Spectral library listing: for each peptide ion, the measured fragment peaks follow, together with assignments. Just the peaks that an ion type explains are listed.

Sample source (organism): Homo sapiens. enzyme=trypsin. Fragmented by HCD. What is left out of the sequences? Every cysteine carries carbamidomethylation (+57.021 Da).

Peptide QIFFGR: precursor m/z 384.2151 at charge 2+
112.088	1	immonium R-NH3
120.082	57	immonium F
158.093	6	y1-NH3+
175.120	12	y1+
214.156	17	a2+
215.115	7	y2-NH3+
224.141	13	b2-H2O+
225.125	2	b2-NH3+
232.142	33	y2+
242.151	2	b2+
263.644	8	y4++
267.151	12	internal FF-CO
295.145	4	internal FF
362.184	6	y3-NH3+
371.211	3	b3-H2O+
372.196	1	b3-NH3+
375.210	42	p-H2O++
379.211	58	y3+
509.254	5	y4-NH3+
526.281	100	y4+
639.362	6	y5+
Probability: 99%